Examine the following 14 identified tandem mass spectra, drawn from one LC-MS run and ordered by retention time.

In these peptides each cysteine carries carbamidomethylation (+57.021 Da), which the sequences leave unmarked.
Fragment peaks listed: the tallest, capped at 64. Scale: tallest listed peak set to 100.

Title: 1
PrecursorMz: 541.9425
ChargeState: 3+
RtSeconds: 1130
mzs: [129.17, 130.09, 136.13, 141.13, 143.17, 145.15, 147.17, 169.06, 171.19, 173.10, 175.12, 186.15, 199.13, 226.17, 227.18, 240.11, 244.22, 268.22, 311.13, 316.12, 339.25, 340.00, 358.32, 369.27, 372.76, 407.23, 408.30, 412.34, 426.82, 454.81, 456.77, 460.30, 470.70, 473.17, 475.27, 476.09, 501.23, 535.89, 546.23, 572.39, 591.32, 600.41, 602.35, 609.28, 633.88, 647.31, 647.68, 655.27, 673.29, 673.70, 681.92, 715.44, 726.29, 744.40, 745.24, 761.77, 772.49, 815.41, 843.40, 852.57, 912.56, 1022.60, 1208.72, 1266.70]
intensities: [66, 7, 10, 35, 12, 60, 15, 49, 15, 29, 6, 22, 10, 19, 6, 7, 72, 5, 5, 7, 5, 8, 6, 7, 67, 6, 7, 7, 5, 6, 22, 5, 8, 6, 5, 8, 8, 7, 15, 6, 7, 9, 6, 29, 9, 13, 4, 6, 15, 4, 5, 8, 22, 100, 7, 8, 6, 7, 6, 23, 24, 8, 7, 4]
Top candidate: TAGKDEAVDKTTYPK
Estimated confidence: high
Calculated mass: 1622.8152 Da
Precursor neutral mass: 1622.806 Da
What each peak is:
147.17 y1+
244.22 y2+
407.23 y3+
369.27 y6++
852.57 y7+
426.82 y7++
476.09 y8++
1022.60 y9+
1266.70 y11+
633.88 y11++
726.29 y13++
761.77 y14++
173.10 b2+
358.32 b4+
473.17 b5+
602.35 b6+
673.29 b7+
772.49 b8+
129.17 y1-H2O+
226.17 y2-H2O+
591.32 y5-H2O+
655.27 b7-H2O+
600.41 b12-H2O++
681.92 b13-H2O++
145.15 a2+
609.28 y5+ or b12++
136.13 immonium Y

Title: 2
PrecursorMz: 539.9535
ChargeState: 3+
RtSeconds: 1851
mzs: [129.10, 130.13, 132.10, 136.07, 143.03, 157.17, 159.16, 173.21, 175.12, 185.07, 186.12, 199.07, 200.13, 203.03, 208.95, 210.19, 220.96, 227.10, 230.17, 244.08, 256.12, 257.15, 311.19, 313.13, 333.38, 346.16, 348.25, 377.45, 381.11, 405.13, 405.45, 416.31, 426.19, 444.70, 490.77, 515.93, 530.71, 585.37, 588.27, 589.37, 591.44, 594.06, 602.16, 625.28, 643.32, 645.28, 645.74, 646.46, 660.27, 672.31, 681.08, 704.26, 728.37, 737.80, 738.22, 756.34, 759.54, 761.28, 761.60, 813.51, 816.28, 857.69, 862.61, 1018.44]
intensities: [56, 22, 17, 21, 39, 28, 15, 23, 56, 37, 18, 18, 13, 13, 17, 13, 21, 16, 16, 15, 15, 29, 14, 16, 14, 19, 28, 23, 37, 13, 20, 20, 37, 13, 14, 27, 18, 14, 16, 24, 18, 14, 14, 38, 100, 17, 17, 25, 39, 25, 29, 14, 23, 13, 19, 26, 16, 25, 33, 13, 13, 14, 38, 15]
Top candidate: NRPTSSLTTEDLKR
Estimated confidence: high
Calculated mass: 1616.8482 Da
Precursor neutral mass: 1616.839 Da
What each peak is:
175.12 y1+
416.31 y3+
660.27 y5+
761.60 y6+
381.11 y6++
862.61 y7+
136.07 b2++
185.07 b3++
643.32 b6+
756.34 b7+
602.16 b11++
157.17 y1-H2O+

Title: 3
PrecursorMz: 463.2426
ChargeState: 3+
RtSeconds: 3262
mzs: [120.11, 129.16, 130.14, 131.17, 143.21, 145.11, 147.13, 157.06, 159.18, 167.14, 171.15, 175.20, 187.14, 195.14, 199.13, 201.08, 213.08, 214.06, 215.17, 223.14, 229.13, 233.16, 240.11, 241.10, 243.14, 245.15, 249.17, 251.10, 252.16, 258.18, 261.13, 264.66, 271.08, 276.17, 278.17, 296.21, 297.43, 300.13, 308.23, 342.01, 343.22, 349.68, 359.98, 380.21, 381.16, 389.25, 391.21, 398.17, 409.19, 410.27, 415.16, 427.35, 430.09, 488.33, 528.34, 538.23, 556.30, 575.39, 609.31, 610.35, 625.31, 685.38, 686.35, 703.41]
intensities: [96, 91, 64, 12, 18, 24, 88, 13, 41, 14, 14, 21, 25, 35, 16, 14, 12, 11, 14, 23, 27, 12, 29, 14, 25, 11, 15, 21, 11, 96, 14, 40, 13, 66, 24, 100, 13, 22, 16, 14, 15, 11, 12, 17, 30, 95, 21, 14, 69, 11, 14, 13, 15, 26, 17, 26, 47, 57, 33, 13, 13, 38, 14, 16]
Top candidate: TGHLFEQSVIEK
Estimated confidence: high
Calculated mass: 1386.7143 Da
Precursor neutral mass: 1386.706 Da
What each peak is:
147.13 y1+
276.17 y2+
389.25 y3+
195.14 y3++
488.33 y4+
575.39 y5+
703.41 y6+
159.18 b2+
296.21 b3+
409.19 b4+
556.30 b5+
685.38 b6+
129.16 y1-H2O+
278.17 b3-H2O+
391.21 b4-H2O+
528.34 a5+
343.22 b6++ or y6-H2O++
120.11 immonium F
410.27 b4+ isotope
686.35 b6+ isotope

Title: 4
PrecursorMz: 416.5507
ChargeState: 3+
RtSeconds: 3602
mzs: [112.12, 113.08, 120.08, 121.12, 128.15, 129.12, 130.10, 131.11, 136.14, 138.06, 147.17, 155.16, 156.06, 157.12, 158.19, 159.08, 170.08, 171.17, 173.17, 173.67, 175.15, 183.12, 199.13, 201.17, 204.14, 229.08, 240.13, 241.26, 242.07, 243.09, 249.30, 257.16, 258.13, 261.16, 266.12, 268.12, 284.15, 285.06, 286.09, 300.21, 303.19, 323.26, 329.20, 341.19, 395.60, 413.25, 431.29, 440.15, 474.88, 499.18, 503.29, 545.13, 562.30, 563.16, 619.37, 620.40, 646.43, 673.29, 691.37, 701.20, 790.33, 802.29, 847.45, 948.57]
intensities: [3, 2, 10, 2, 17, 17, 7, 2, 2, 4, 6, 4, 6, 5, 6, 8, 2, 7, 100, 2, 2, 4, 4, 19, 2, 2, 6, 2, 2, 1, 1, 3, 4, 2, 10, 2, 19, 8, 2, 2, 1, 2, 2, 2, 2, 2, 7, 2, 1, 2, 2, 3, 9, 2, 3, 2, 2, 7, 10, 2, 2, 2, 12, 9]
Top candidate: TVVTGVEMFHK
Estimated confidence: high
Calculated mass: 1246.6380 Da
Precursor neutral mass: 1246.630 Da
What each peak is:
147.17 y1+
284.15 y2+
431.29 y3+
562.30 y4+
691.37 y5+
847.45 y7+
948.57 y8+
201.17 b2+
266.12 y2-H2O+
183.12 b2-H2O+
173.17 a2+
120.08 immonium F
563.16 y4+ isotope

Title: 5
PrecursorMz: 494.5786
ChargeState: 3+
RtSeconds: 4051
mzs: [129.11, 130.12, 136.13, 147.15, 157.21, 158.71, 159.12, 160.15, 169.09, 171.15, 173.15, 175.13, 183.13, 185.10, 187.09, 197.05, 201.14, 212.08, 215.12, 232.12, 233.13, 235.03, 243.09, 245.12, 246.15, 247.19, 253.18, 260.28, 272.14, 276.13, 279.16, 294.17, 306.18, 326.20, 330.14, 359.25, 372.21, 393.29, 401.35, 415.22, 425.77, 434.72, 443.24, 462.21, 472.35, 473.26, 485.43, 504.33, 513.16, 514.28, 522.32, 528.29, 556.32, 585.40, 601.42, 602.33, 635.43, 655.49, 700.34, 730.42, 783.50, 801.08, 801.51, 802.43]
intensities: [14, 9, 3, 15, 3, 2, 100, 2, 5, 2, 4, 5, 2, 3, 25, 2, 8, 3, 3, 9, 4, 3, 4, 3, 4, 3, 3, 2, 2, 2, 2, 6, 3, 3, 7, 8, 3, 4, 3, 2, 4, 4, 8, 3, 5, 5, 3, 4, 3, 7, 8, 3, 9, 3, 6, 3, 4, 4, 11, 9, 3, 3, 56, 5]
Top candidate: LREDADM[Oxidation]LEVFK
Estimated confidence: fairly high
Calculated mass: 1480.7232 Da
Precursor neutral mass: 1480.714 Da
What each peak is:
147.15 y1+
294.17 y2+
393.29 y3+
522.32 y4+
635.43 y5+
514.28 b4+
585.40 b5+
700.34 b6+
129.11 y1-H2O+
504.33 y4-H2O+

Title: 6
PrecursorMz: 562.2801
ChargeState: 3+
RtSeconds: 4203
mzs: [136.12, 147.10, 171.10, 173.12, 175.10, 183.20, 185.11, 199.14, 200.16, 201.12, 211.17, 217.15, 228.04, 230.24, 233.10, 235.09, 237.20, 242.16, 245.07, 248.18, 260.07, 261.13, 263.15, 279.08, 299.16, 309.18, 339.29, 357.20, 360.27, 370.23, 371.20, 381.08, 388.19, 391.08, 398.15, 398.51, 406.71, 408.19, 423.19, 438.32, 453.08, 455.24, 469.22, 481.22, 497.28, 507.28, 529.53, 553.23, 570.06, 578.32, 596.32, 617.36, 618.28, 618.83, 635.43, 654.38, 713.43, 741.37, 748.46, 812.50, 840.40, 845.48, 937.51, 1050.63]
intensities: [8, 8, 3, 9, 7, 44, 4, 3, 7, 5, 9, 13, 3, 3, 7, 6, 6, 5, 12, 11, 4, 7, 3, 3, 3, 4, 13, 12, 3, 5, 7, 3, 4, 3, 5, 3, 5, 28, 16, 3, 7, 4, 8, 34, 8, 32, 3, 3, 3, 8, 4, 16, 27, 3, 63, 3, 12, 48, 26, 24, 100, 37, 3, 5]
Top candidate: DEVHPYVPIQVCTK
Estimated confidence: high
Calculated mass: 1683.8290 Da
Precursor neutral mass: 1683.818 Da
What each peak is:
147.10 y1+
248.18 y2+
408.19 y3+
507.28 y4+
635.43 y5+
748.46 y6+
845.48 y7+
423.19 y7++
245.07 b2+
481.22 b4+
578.32 b5+
741.37 b6+
371.20 b6++
840.40 b7+
937.51 b8+
469.22 b8++
1050.63 b9+
230.24 y2-H2O+
617.36 y5-H2O+
618.28 y5-NH3+
217.15 a2+
713.43 a6+
136.12 immonium Y

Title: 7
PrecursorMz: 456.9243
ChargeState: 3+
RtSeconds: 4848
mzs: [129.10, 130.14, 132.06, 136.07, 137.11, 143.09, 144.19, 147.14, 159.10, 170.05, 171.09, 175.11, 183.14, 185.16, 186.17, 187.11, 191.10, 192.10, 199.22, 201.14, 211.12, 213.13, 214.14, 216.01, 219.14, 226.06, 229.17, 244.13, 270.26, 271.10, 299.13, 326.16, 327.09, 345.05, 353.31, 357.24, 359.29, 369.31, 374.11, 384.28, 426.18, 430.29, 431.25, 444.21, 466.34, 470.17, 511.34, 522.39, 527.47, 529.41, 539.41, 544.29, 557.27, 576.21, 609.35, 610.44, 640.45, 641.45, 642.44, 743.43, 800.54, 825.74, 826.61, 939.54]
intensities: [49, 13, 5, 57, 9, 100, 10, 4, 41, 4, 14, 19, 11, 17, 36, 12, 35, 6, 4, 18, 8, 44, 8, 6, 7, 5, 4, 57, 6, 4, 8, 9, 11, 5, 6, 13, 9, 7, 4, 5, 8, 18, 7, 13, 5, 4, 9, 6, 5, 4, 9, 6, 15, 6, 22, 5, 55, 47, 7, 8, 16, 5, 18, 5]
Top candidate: SMPDLGKPLAALR
Estimated confidence: high
Calculated mass: 1367.7595 Da
Precursor neutral mass: 1367.751 Da
What each peak is:
175.11 y1+
359.29 y3+
430.29 y4+
640.45 y6+
825.74 y8+
527.47 y10++
219.14 b2+
544.29 b5+
826.61 b8+
939.54 b9+
201.14 b2-H2O+
191.10 a2+

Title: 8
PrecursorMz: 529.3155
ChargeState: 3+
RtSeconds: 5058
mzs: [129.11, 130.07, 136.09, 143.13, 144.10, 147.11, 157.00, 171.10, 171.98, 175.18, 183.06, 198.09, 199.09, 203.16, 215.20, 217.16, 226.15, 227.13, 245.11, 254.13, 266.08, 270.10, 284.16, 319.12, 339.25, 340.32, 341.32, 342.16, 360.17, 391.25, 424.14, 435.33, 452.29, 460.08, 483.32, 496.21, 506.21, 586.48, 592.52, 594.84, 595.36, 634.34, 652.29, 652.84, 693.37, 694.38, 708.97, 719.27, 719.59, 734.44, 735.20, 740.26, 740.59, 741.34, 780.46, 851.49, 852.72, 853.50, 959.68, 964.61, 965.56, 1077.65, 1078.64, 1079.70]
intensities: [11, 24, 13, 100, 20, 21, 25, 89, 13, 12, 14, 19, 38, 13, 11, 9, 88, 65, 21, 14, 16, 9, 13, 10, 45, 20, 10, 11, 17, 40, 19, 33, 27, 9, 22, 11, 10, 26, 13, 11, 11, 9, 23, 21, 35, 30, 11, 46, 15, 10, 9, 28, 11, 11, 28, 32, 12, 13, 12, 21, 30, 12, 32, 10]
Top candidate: AVLPQLLASPLHQAK
Estimated confidence: high
Calculated mass: 1584.9352 Da
Precursor neutral mass: 1584.925 Da
What each peak is:
147.11 y1+
483.32 y4+
693.37 y6+
780.46 y7+
851.49 y8+
964.61 y9+
1077.65 y10+
435.33 y12+++
171.10 b2+
284.16 b3+
129.11 y1-H2O+
130.07 y1-NH3+
143.13 a2+

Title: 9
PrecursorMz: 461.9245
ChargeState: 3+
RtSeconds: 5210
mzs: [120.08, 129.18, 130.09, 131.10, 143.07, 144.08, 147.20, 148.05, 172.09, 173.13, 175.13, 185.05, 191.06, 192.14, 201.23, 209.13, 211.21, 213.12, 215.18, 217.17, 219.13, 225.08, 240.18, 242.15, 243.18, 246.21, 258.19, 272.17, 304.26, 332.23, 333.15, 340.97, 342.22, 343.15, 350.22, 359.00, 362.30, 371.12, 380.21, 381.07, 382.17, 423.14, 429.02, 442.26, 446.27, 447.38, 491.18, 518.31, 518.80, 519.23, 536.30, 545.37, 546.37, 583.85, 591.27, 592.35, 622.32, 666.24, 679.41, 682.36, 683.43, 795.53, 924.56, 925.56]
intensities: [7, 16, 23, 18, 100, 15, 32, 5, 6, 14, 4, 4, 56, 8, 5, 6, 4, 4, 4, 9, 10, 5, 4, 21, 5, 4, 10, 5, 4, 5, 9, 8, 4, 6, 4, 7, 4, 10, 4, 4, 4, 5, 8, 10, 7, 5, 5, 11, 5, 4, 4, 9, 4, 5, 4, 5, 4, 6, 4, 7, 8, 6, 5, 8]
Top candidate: SMLQELHVLSVK
Estimated confidence: high
Calculated mass: 1382.7592 Da
Precursor neutral mass: 1382.752 Da
What each peak is:
147.20 y1+
246.21 y2+
333.15 y3+
446.27 y4+
545.37 y5+
682.36 y6+
795.53 y7+
924.56 y8+
219.13 b2+
332.23 b3+
129.18 y1-H2O+
130.09 y1-NH3+
442.26 b4-H2O+
191.06 a2+
304.26 a3+
546.37 y5+ isotope

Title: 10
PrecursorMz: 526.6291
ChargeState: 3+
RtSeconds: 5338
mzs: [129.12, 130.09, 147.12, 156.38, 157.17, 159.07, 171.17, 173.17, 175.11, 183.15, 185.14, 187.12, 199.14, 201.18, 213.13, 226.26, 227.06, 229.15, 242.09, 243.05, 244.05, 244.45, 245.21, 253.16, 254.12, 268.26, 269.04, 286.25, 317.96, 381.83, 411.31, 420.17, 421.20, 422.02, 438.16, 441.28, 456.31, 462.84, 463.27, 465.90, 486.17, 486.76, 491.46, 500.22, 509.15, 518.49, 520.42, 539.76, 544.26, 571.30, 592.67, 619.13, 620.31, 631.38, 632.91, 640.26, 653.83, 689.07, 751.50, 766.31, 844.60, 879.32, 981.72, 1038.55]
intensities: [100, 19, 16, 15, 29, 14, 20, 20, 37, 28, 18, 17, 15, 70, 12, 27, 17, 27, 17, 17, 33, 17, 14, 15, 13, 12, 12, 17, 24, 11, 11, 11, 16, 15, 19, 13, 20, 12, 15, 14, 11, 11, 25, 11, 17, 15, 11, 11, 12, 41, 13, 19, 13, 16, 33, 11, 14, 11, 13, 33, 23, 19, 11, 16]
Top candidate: LSLPEGHNVMLLVR
Estimated confidence: high
Calculated mass: 1576.8759 Da
Precursor neutral mass: 1576.865 Da
What each peak is:
175.11 y1+
500.22 y4+
631.38 y5+
844.60 y7+
981.72 y8+
491.46 y8++
1038.55 y9+
632.91 y11++
201.18 b2+
411.31 b4+
539.76 b10++
157.17 y1-H2O+
183.15 b2-H2O+
173.17 a2+
286.25 a3+

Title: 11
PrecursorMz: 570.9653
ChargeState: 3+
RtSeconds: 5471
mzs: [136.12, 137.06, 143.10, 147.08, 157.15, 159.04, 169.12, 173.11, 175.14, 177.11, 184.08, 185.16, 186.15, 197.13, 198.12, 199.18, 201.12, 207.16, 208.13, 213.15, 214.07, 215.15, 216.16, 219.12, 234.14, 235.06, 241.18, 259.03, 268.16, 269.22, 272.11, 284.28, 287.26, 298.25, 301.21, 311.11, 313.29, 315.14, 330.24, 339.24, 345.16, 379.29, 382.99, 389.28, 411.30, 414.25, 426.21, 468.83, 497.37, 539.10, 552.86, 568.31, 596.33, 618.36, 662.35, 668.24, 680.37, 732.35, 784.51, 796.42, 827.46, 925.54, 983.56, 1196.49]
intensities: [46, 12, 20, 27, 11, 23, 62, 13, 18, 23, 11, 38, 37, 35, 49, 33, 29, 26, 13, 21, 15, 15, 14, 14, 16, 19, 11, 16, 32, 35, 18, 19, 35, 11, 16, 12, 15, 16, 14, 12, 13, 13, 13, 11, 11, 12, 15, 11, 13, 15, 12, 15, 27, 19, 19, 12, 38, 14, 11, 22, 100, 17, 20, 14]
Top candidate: VLAQLAAEEAAEPVAAAS
Estimated confidence: fairly high
Calculated mass: 1709.8836 Da
Precursor neutral mass: 1709.874 Da
What each peak is:
177.11 y2+
213.15 b2+
284.28 b3+
596.33 b6+
796.42 b8+
925.54 b9+
732.35 b15++
159.04 y2-H2O+
185.16 a2+

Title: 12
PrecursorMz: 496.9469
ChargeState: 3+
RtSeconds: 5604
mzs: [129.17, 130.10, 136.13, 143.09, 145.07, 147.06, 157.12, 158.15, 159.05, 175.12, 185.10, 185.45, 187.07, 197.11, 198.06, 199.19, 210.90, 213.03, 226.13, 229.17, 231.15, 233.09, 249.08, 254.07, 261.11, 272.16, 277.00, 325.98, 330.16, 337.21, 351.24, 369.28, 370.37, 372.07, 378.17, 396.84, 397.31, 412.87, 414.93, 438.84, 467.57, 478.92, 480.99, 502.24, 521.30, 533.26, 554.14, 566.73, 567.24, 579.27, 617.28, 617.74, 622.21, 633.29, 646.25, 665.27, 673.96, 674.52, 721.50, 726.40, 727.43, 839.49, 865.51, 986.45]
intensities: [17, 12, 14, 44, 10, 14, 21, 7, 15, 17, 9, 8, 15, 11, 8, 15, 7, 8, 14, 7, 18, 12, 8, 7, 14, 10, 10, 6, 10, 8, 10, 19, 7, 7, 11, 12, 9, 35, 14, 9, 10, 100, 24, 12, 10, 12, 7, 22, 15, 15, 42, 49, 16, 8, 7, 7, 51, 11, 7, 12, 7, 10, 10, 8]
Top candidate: AALTEFLFARPPR
Estimated confidence: high
Calculated mass: 1487.8249 Da
Precursor neutral mass: 1487.819 Da
What each peak is:
175.12 y1+
272.16 y2+
369.28 y3+
185.10 y3++
502.24 y8++
566.73 y9++
617.74 y10++
673.96 y11++
143.09 b2+
633.29 b6+
157.12 y1-H2O+
351.24 y3-H2O+
579.27 y5-NH3+
370.37 y3+ isotope

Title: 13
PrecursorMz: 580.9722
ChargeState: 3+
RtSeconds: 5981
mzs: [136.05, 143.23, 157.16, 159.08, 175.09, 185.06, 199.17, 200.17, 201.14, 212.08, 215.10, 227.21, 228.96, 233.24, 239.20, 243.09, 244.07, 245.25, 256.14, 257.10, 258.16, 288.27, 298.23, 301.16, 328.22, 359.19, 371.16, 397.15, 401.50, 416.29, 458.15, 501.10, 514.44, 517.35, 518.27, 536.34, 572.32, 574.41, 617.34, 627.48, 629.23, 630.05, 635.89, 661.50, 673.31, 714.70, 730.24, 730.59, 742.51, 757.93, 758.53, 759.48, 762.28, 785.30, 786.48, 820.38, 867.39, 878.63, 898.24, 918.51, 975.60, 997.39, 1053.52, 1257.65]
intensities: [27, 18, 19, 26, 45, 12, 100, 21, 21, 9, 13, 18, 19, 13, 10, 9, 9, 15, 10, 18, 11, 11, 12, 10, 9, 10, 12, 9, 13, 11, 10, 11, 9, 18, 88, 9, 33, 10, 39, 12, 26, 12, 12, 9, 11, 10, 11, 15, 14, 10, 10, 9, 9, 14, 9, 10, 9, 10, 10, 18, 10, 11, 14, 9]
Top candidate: ILSGLGFADHLVPMDR
Estimated confidence: high
Calculated mass: 1739.9029 Da
Precursor neutral mass: 1739.895 Da
What each peak is:
175.09 y1+
518.27 y4+
617.34 y5+
867.39 y7+
1053.52 y9+
1257.65 y11+
629.23 y11++
714.70 y13++
757.93 y14++
227.21 b2+
371.16 b4+
157.16 y1-H2O+
199.17 a2+

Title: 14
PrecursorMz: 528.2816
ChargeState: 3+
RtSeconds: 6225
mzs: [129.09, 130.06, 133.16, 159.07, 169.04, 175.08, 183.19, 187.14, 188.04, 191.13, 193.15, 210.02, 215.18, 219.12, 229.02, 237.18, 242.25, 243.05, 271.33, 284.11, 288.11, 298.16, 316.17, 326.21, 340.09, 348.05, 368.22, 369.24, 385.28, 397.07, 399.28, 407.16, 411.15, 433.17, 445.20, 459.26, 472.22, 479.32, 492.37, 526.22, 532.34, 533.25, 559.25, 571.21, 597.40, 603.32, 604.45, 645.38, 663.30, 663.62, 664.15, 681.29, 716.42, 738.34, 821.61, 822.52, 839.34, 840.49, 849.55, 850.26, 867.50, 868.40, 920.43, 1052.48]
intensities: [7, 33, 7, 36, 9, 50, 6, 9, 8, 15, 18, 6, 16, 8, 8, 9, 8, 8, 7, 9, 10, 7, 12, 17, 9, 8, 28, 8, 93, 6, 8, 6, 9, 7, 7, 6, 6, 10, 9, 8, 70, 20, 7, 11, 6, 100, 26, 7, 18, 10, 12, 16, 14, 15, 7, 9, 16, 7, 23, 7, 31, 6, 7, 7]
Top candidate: ELVHSDWLAFPLR
Estimated confidence: high
Calculated mass: 1581.8304 Da
Precursor neutral mass: 1581.823 Da
What each peak is:
175.08 y1+
288.11 y2+
385.28 y3+
193.15 y3++
532.34 y4+
603.32 y5+
716.42 y6+
243.05 b2+
479.32 b4+
284.11 b5++
681.29 b6+
867.50 b7+
526.22 b9++
368.22 y3-NH3+
663.30 b6-H2O+
215.18 a2+
159.07 immonium W
369.24 y3-NH3+ isotope
533.25 y4+ isotope
604.45 y5+ isotope
868.40 b7+ isotope

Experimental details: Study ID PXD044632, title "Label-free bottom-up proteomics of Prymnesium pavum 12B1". Species of origin: Prymnesium parvum. Experimental condition: strain: 12B1; material: lyophilized cell pellet; extract: tryptic peptides (urea/SDS lysate). Protein cleavage by trypsin. Instrument: Orbitrap Fusion, HCD. Fragment tolerance: 0.5 m/z.